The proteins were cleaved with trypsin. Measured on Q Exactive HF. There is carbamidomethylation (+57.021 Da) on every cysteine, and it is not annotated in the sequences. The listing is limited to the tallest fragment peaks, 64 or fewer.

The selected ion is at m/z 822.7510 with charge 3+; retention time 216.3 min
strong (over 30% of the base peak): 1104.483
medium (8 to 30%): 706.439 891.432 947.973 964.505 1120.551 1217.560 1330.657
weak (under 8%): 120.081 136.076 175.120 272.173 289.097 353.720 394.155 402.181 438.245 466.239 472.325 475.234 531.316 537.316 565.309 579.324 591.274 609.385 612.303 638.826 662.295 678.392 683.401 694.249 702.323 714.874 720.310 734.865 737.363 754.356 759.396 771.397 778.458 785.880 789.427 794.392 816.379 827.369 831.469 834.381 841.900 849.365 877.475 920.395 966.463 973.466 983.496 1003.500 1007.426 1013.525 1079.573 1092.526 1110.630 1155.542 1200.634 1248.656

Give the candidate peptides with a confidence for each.
GILCQLVGGTHLLPSAEEEGETR
Assignment confidence: firm
Alternative assignments: -

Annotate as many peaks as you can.
y1 = 175.120; y5 = 591.274; y6 = 720.310; y7 = 849.365; y8 = 920.395; y9 = 1007.426; y10 = 1104.483; y11 = 1217.560; y12 = 1330.657; y16²⁺ = 841.900; y17²⁺ = 891.432; y18²⁺ = 947.973; y19-NH3²⁺ = 1003.500; internal-CQ = 289.097; internal-LCQ = 402.181

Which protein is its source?
DNA helicase (BN1205_070150, A0A125YPL0, Toxoplasma gondii), residues 593 to 615.

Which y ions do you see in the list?
y1, y5, y6, y7, y8, y9, y10, y11, y12, y16, y17 and y18.

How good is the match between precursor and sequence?
Against the calculated m/z of 822.7480, the error is +3.7 ppm.